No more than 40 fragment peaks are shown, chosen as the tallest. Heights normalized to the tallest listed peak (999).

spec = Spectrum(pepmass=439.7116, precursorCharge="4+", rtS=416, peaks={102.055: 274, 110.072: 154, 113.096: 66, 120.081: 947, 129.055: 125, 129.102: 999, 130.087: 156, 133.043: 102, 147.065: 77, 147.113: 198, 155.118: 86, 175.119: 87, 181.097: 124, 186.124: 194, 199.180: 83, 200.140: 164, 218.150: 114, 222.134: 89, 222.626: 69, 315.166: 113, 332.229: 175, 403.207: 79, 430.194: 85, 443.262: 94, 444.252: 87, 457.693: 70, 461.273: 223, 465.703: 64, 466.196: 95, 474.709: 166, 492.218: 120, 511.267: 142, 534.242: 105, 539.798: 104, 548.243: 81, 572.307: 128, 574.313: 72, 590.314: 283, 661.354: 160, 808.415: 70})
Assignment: KADDKETC(+57.02)FAEEGKK (99%)
Modified residues: carbamidomethylation on C8; Elemental formula: C73H118N20O28S; Theoretical neutral mass: 1754.8145 Da; Mass error: +1.6 ppm; Cleavages seen: 9 of 14; Source protein: Albumin (ALB, P02768); Protein positions: 584-598; Residues the ladder does not order: K1-A2, K5-C8, G13-K14
Peak annotations: imm. E (102.055) | imm. F (120.081) | y1-H2O (129.102) | y1-NH3 (130.087) | imm. C(cam) (133.043) | y1 (147.113) | int(GK) (186.124) | b2 (200.140) | y4-H2O²⁺ (222.134) | y4-NH3²⁺ (222.626) | b3 (315.166) | y3 (332.229) | b4 (430.194) | y4-H2O (443.262) | y4 (461.273) | b8-H2O²⁺ (465.703) | b8-NH3²⁺ (466.196) | b8²⁺ (474.709) | b9²⁺ (548.243) | y5-H2O (572.307) | y5 (590.314) | y6 (661.354) | y7 (808.415)

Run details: This sample is of Homo sapiens origin. MS/MS fragmentation: HCD.